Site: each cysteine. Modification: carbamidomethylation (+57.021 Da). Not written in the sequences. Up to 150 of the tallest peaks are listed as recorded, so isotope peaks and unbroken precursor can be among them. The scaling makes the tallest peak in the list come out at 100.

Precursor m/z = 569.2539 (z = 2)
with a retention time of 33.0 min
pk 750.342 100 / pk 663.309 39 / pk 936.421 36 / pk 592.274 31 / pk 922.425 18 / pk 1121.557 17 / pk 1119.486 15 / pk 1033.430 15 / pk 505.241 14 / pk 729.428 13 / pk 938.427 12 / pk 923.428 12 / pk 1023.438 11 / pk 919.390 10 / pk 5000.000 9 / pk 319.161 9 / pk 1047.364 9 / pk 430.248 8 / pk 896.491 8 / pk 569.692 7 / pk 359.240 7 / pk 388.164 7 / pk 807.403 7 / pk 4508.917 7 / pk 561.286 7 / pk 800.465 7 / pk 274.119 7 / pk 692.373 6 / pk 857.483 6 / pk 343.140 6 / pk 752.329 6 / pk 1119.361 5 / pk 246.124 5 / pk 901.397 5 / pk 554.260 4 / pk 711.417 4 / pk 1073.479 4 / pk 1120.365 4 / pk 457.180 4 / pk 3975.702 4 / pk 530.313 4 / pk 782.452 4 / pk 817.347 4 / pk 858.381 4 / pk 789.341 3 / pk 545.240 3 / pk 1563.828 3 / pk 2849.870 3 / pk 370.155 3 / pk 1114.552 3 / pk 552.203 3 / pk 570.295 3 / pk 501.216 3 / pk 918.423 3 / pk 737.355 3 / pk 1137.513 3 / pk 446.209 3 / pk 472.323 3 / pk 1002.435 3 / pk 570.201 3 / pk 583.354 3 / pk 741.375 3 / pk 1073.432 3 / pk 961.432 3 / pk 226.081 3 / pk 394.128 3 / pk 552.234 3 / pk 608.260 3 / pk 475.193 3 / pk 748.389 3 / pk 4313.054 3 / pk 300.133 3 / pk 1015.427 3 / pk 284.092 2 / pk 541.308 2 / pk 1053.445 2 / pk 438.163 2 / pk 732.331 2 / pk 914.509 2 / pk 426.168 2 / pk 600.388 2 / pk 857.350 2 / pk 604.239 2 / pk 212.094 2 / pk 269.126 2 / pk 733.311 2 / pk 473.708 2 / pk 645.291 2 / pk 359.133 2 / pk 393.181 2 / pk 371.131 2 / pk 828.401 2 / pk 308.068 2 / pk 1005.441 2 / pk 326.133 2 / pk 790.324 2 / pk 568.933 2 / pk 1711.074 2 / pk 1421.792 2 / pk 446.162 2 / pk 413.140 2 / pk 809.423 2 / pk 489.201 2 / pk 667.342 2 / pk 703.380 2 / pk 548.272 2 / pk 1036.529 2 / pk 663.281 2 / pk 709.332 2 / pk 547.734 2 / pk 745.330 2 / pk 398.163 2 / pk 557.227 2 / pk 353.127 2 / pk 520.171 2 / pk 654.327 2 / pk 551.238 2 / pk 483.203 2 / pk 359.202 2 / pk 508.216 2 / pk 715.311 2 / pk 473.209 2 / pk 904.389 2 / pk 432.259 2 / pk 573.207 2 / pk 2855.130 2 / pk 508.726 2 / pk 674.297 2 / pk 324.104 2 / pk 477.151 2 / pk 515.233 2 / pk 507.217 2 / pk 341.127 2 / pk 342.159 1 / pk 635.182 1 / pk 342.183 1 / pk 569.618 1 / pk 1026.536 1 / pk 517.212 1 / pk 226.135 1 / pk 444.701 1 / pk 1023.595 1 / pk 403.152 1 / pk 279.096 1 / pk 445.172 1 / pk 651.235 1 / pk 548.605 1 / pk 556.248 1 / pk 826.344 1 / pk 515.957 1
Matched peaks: 319.16 (y3), 505.24 (y4), 592.27 (y5), 663.31 (y6), 750.34 (y7), 936.42 (y8), 388.16 (b3), 475.19 (b4), 732.33 (y7-18), 733.31 (y7-17), 919.39 (y8-17), 1005.44 (y9-18), 371.13 (b3-17), 457.18 (b4-18), 246.12 (internal SW-28), 274.12 (internal SW), 359.13 (internal WGD)
Proposed peptide: NSWSASWGDK (confidence 0.99)
Explained intensity: 37%
Backbone bonds with an ion: 6 of 9
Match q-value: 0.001
Precursor neutral mass: 1136.493 Da

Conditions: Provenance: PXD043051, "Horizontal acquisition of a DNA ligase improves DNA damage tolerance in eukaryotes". In terms of species, the sample is from Adineta vaga. The sample: material: whole animal soluble protein extract. The protease used was trypsin. Instrument for these spectra: timsTOF Pro.